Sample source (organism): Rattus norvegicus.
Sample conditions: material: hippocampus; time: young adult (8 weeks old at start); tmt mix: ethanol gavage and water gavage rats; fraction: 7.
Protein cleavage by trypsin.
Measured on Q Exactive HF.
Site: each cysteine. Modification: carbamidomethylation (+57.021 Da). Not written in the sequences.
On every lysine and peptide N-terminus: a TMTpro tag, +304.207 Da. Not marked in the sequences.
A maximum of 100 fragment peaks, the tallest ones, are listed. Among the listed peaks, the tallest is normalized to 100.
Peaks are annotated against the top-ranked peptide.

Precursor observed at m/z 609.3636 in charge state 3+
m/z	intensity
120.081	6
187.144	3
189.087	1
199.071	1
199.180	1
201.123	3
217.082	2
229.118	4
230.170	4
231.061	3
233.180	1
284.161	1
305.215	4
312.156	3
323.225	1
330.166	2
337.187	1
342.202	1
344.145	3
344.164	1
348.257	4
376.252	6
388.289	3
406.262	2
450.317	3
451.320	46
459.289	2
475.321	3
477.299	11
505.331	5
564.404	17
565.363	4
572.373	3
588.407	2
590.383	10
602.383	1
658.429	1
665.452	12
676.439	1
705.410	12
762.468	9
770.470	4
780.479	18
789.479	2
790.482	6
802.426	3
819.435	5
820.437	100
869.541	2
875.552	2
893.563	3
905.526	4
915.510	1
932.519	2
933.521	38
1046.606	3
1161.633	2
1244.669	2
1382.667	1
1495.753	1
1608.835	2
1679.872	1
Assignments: y1+ 451.320; y2+ 564.404; y3+ 665.452; y4+ 780.479; y5+ 893.563; b1+ 376.252; b2+ 477.299; b3+ 590.383; b4+ 705.410; b5+ 820.437; b6+ 933.521; b7+ 1046.606; b8+ 1161.633; y4-H2O+ 762.468; y5-H2O+ 875.552; b2-H2O+ 459.289; b3-H2O+ 572.373; b5-H2O+ 802.426; b6-H2O+ 915.510; b9-H2O+ 1244.669; a1+ 348.257; a6+ 905.526; int DT-CO 189.087; int DT-H2O 199.071; int LD-CO 201.123; int DT 217.082; int LD 229.118; int DD 231.061; int TLD-H2O 312.156; int TLD 330.166; int DLL 342.202; int LDD 344.145; tag ion 305.215
Best candidate: ATLDDLLDTLK
Confidence: 0.99
PTMs: only the fixed ones | Elemental formula: C69[13C]14H142N14[15N]4O26 | Share of listed intensity explained: 82% | Cleavages seen: 10 of 10 | Source protein: 5-azacytidine induced gene 1 (Predicted), isoform CRA_a (Cep131, A6HLA8) | Taxon: Rattus norvegicus